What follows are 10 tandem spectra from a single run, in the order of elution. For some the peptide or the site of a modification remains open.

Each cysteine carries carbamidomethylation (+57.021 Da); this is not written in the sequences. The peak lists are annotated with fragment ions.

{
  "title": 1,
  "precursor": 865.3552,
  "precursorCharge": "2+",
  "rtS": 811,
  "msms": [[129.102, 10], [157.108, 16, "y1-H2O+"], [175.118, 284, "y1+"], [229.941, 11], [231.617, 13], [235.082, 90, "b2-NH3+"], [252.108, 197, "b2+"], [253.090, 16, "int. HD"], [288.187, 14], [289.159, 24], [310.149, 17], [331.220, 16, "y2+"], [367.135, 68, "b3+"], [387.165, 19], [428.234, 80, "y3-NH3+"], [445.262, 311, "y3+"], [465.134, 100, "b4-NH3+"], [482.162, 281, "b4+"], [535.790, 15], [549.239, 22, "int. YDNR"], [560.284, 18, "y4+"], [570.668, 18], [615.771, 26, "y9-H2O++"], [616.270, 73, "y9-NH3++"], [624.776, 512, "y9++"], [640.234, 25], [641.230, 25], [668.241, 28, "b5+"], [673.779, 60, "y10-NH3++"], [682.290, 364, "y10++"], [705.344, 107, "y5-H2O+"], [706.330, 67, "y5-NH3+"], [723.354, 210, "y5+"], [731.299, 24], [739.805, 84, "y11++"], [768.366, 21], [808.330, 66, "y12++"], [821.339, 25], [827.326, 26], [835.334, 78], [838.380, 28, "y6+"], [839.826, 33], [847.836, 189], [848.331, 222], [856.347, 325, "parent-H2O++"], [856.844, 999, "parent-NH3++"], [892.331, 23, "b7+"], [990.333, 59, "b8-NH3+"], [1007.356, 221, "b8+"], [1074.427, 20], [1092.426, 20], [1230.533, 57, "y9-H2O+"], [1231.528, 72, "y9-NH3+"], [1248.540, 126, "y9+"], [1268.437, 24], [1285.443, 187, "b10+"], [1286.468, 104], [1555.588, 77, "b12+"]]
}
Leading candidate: NHDDWSHDYDNRR
Chance of being right: 0.99
Other contenders: none in contention
Order taken from the database: S6-H7

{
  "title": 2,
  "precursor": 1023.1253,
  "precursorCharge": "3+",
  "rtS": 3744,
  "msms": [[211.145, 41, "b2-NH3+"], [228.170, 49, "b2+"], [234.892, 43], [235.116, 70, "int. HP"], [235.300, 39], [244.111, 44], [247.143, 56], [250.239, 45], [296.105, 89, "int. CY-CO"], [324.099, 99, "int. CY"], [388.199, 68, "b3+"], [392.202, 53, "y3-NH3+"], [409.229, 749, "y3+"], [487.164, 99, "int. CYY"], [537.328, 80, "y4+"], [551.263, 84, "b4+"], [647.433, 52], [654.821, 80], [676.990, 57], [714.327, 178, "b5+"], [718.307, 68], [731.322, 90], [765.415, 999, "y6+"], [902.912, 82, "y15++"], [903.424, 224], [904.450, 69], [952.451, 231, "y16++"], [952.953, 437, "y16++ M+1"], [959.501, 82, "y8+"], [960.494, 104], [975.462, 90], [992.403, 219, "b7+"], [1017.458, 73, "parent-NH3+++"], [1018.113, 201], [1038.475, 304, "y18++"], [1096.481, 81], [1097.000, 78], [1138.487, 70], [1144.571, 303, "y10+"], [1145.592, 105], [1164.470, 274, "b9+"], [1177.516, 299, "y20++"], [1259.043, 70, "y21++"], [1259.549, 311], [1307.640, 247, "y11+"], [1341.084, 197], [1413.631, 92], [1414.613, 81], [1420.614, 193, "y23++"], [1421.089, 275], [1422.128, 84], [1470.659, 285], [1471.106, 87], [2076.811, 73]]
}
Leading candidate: KVCYYYDGDVGNYYYGQGHPMKPHR
Chance of being right: 0.99
Other contenders: none in contention
Order taken from the database: K1-V2, Y6-D7, G8-D9, G11-Y14, G16-Q17, G18-H19, P20-M21, P23-R25

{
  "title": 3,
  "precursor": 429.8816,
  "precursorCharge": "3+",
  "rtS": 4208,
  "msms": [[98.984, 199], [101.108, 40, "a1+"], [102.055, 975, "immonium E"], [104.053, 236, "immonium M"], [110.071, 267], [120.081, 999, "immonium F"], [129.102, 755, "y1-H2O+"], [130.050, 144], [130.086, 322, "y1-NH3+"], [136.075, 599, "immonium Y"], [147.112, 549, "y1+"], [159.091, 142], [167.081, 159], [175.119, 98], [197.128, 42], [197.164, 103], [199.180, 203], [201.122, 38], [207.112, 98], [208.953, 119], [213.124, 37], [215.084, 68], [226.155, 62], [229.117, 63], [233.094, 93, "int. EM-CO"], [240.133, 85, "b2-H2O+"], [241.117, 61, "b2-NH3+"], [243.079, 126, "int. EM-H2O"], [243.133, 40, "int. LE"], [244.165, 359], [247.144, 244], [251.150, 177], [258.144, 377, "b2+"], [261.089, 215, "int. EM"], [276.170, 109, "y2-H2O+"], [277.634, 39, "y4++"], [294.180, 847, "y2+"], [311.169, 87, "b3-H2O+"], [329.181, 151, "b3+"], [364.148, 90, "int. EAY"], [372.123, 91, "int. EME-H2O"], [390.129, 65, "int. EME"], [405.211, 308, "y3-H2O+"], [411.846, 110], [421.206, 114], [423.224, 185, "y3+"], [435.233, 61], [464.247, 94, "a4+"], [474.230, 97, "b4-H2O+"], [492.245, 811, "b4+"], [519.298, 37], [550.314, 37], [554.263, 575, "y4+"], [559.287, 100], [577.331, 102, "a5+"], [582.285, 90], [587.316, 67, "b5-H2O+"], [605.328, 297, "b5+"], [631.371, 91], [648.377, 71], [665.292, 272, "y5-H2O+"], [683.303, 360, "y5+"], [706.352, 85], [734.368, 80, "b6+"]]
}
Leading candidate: KEAYLEMEFK
Chance of being right: 0.99
Other contenders: none in contention
Order taken from the database: K1-E2

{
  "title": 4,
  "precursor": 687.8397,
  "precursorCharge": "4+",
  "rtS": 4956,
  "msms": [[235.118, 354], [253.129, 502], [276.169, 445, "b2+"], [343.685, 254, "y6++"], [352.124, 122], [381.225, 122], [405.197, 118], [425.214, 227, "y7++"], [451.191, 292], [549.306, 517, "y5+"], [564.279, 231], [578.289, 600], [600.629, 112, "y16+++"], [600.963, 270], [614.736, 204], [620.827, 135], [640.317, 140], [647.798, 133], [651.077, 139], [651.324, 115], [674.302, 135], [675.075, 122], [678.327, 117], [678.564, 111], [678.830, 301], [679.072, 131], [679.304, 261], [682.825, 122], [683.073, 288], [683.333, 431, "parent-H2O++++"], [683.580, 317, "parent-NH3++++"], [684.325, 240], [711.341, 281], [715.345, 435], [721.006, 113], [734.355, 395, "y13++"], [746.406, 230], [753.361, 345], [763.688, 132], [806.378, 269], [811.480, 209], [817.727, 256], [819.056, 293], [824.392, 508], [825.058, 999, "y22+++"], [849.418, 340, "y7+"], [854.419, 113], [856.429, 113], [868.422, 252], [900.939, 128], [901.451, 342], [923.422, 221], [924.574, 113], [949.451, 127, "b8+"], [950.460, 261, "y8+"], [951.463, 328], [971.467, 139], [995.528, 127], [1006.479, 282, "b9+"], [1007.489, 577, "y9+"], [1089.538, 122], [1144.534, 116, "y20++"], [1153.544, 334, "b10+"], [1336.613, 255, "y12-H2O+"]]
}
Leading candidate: FKGKEETEGFKIDTMGTYHGMTLK
Chance of being right: 0.90
Other contenders: none in contention
Order taken from the database: F1-K2, G3-K4, E5-E8, I12-M15, G20-K24

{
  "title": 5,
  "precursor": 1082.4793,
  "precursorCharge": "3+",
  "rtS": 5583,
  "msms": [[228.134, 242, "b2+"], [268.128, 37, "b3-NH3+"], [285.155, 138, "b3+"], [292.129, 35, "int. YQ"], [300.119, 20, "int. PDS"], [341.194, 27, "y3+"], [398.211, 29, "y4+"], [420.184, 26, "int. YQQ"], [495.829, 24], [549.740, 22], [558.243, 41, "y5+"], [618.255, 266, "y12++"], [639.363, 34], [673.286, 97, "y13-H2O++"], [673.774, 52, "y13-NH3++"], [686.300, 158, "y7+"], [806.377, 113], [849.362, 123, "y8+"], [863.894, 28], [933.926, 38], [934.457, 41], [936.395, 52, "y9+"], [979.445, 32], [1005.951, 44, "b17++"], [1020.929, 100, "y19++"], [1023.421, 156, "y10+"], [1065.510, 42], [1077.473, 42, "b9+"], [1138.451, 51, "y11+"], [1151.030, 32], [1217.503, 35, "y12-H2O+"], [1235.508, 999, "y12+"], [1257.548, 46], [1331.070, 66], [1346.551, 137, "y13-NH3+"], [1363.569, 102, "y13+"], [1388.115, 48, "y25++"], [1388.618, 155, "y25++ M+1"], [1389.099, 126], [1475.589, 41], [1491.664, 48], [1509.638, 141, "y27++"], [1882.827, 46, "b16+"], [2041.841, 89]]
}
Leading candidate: NLGWDFSQEKPSTTYQQPDSSYGACGGHK
Chance of being right: 0.99
Other contenders: none in contention
Order taken from the database: N1-L2, D5-E9, P11-Q16, G23-A24, G27-K29

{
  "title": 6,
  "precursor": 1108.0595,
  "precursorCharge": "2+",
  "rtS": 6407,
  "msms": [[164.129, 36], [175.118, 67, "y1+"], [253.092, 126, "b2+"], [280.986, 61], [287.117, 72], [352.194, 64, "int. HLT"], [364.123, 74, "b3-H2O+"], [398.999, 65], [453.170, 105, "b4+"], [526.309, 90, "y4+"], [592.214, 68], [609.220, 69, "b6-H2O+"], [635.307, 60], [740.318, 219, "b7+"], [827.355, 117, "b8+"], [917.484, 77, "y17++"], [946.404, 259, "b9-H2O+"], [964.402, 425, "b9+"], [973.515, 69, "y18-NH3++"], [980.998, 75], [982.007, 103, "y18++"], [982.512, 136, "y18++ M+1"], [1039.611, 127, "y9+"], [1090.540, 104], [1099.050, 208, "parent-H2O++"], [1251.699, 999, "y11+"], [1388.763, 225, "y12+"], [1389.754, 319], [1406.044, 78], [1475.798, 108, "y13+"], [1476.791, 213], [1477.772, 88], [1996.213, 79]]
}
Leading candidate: HDEASSLSHPDLTSVIHLTR
Chance of being right: 0.90
Other contenders: none in contention
Order taken from the database: H1-D2, S5-L7, P10-D11, L12-I16, H17-T19

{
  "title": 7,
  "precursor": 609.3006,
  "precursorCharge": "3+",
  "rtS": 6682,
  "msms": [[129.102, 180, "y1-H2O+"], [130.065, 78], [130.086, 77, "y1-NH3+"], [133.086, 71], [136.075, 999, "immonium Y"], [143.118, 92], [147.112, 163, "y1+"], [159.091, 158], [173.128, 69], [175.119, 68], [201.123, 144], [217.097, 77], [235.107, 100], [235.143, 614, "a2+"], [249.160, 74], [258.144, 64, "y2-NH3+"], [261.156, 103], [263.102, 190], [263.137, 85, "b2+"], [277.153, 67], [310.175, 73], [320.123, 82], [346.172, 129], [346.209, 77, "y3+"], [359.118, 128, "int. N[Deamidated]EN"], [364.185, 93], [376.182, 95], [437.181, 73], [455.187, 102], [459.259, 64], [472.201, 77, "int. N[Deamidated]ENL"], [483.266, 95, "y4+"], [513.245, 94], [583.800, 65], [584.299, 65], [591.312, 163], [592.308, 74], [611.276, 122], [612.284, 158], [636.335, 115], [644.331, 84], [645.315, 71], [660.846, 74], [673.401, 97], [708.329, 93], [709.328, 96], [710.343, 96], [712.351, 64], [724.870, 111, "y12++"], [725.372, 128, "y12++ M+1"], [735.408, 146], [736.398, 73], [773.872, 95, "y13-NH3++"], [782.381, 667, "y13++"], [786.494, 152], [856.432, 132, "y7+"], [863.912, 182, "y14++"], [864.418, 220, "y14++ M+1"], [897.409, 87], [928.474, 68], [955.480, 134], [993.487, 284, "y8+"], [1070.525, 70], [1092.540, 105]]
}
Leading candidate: VYN[Deamidated]ENLVHMIEHAQK
Chance of being right: 0.50
Other contenders: VYNEN[Deamidated]LVHMIEHAQK 0.50

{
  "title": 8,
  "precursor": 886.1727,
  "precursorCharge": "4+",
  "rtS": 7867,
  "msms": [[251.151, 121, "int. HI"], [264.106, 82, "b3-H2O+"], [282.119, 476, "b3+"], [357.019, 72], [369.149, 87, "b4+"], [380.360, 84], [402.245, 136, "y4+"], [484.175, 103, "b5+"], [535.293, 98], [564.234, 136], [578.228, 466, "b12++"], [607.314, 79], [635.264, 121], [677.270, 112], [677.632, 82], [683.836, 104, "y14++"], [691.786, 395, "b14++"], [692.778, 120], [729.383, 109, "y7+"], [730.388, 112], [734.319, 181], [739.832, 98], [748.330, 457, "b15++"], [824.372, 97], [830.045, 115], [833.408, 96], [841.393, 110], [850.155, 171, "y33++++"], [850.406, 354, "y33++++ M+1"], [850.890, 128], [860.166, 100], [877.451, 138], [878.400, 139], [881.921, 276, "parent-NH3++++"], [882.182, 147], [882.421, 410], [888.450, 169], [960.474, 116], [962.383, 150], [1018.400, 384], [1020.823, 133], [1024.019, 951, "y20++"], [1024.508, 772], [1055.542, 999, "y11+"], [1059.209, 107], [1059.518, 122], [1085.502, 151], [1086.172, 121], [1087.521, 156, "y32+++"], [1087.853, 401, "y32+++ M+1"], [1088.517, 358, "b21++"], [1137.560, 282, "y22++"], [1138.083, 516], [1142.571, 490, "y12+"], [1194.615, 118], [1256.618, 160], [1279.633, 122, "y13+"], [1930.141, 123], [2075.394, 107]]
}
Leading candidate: SGHSDSN[Deamidated]GFAGHINLPDLVQQSHSPAGTPTEGLGR
Chance of being right: 0.90
Other contenders: none in contention
Order taken from the database: S1-G2, S6-H12, P16-Q21, P25-T28, P29-E31, G32-R35

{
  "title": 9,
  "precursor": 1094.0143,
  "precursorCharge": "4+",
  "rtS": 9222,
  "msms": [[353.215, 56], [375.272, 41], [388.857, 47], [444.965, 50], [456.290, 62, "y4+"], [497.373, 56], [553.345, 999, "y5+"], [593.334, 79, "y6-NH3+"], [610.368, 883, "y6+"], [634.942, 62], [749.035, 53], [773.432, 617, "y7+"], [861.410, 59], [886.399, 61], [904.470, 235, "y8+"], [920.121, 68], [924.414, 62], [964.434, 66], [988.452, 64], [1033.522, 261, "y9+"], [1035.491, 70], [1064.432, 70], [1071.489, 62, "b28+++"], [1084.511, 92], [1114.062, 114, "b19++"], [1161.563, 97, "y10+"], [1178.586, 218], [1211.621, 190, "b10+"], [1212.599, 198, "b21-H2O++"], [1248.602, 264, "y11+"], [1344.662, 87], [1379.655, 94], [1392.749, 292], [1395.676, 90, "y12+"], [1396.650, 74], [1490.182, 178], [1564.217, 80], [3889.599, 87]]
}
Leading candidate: LPPQQHIYAYPQQMHTPPVQSSSACMFSQEMYGPPALR
Chance of being right: 0.90
Other contenders: none in contention
Order taken from the database: L1-Y10, P11-V19, Q20-M26, P35-R38

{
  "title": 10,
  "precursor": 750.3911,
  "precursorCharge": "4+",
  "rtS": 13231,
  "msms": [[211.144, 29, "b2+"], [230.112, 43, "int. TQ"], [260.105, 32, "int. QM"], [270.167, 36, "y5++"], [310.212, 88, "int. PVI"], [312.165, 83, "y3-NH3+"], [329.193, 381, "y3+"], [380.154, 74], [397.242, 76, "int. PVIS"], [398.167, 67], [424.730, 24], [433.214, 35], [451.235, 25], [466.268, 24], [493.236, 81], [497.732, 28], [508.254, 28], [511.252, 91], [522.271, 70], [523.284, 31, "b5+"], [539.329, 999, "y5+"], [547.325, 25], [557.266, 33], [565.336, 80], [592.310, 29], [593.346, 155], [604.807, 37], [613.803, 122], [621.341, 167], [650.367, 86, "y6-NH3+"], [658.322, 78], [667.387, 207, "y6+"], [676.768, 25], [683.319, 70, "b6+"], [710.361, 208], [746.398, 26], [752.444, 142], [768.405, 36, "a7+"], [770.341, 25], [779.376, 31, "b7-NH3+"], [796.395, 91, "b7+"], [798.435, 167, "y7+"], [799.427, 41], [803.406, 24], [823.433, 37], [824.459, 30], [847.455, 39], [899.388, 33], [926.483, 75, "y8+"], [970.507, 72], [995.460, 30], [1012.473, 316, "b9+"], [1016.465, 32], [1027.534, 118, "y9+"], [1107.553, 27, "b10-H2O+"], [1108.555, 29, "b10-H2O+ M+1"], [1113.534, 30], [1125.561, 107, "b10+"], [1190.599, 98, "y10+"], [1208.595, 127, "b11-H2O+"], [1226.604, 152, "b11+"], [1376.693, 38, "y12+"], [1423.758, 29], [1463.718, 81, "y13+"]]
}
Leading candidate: LPPTNCISELTPVISSVYTQMQPLPGR
Chance of being right: 0.99
Other contenders: none in contention
Order taken from the database: L1-P2, P3-N5, S8-E9, P12-I14, S16-V17, P23-L24, P25-R27

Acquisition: This one is from Homo sapiens. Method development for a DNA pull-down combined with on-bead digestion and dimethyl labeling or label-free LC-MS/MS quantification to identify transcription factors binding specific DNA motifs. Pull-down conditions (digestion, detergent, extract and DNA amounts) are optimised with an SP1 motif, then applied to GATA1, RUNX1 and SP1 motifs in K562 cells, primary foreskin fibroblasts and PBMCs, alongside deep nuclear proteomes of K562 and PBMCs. The sample: strain: K562; treatment: none (nuclear proteome); extract: nuclear extract, FASP digest; method: label-free, SAX fractionation; fraction: SAX pH 5. Proteins were digested with trypsin. Dissociation method: HCD.